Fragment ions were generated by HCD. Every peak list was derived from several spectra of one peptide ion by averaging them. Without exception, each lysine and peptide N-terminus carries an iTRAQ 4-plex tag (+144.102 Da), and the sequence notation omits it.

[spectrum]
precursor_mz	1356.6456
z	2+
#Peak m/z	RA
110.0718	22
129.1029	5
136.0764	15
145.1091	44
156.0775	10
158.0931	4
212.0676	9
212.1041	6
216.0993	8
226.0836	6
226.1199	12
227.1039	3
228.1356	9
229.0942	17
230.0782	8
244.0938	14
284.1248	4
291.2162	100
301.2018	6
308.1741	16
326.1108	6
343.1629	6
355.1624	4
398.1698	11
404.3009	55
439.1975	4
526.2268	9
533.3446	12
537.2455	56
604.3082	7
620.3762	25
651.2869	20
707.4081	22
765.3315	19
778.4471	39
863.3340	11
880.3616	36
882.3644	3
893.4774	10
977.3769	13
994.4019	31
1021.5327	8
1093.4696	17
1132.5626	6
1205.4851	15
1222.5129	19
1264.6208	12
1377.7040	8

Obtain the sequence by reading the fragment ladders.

Precursor (2+) at m/z 1356.6456: neutral mass 2711.277 Da.

Reading the y ions from the C-terminus, with water plus a proton (19.018) as the start:
y1 291.2162: +272.1984 = K(+144.10)
y2 404.3009: +113.0847 = L/I
y3 533.3446: +129.0437 = E
y4 620.3762: +87.0316 = S
y5 707.4081: +87.0319 = S
y6 778.4471: +71.0390 = A
y7 893.4774: +115.0303 = D
y8 1021.5327: +128.0553 = Q
y10 1264.6208: +243.0881 = a gap that could be D + Q, or E + N, or G + W
y11 1377.7040: +113.0832 = L/I
Going from the last y ion to the whole peptide (MH+): 1334.58 = a stretch that the mass alone does not identify

With a proton (1.007) as the starting point, the b ladder from the N-terminus reads:
b1 308.1741: +307.1668 = Y with the terminal +144.10
b3 537.2455: +229.0714 = a gap that could be D + N
b4 651.2869: +114.0414 = N
b5 765.3315: +114.0446 = N
b6 880.3616: +115.0301 = D
b7 994.4019: +114.0403 = N
b8 1093.4696: +99.0677 = V
b9 1222.5129: +129.0433 = E

From b 1222.5129, y 1377.7040 and the neutral mass: 113.07 = L/I

Reading, N- to C-terminus: Y[229.0714 Da]NNDNVELL[243.0881 Da]QDASSELK (unresolved stretches are given as masses). L stands for leucine or isoleucine, which have the same mass.

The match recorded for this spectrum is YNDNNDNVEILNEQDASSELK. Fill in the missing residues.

- ND: calculated 229.070, observed 229.0714
- NE: calculated 243.086, observed 243.0881
Whole peptide: calculated 2711.277 Da, measured 2711.277.

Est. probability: 99%
Marked peaks: 291.22 [y(1)], 537.25 [b(3)], 404.30 [y(2)], 145.11 [intact tag], 778.45 [y(6)], 880.36 [b(6)], 994.40 [b(7)], 620.38 [y(4)], 707.41 [y(5)], 651.29 [b(4)], 765.33 [b(5)], 1222.51 [b(9)], 1093.47 [b(8)], 229.09 [NN internal], 308.17 [b(1)], 136.08 [immonium Y], 1205.49 [b(9)-17], 244.09 [NE internal], 977.38 [b(7)-17], 1264.62 [y(10)], 533.34 [y(3)], 863.33 [b(6)-17], 893.48 [y(7)], 228.14 [LN internal], 1021.53 [y(8)], 230.08 [ND internal], 216.10 [NE-28 internal], 1377.70 [y(11)], 226.08 [NE-18 internal], 1132.56 [y(9)-18], 343.16 [NVE internal]